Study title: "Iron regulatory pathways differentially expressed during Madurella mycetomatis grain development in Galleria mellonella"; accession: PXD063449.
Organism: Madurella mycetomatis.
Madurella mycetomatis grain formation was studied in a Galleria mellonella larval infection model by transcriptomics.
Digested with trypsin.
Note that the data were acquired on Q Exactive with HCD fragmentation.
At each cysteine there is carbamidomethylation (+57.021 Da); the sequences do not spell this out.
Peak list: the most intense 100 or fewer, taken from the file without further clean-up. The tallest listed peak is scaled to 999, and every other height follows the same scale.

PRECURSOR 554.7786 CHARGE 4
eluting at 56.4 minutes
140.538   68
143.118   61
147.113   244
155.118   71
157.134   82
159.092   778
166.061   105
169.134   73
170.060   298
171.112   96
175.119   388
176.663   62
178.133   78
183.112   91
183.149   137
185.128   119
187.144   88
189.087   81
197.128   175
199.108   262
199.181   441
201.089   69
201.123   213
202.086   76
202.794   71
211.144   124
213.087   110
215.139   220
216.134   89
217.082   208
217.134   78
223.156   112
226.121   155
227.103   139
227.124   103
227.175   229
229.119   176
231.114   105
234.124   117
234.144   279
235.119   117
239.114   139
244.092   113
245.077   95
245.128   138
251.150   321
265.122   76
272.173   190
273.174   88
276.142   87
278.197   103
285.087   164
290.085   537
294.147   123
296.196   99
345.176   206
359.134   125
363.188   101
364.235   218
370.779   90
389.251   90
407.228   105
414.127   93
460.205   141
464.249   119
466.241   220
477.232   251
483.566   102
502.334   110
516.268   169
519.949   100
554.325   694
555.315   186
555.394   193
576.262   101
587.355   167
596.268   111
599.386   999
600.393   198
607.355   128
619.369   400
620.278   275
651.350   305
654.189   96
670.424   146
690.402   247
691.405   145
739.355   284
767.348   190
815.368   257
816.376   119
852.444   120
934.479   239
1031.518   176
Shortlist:
  HTVQFSDLAWPEDAPHLPR, secure, 99%
Mods: none
Monoisotopic mass: 2215.0811 Da
Mass error: +1.9 ppm
Matched intensity: 21%
Cleavages seen: 9 of 18
Organism: Madurella mycetomatis
Observed mass: 2215.085 Da
Order not fixed by the main ion series: H1-T2, V3-Q4, F5-D7, L8-W10, E12-D13, P15-L17
Fragment ions: 175.12 = y1 | 272.17 = y2 | 619.37 = y5 | 690.40 = y6 | 934.48 = y8 | 1031.52 = y9 | 516.27 = y9^2+ | 239.11 = b2 | 466.24 = b4 | 815.37 = b7 | 159.09 = Imm-W | 691.41 = y6 13C | 816.38 = b7 13C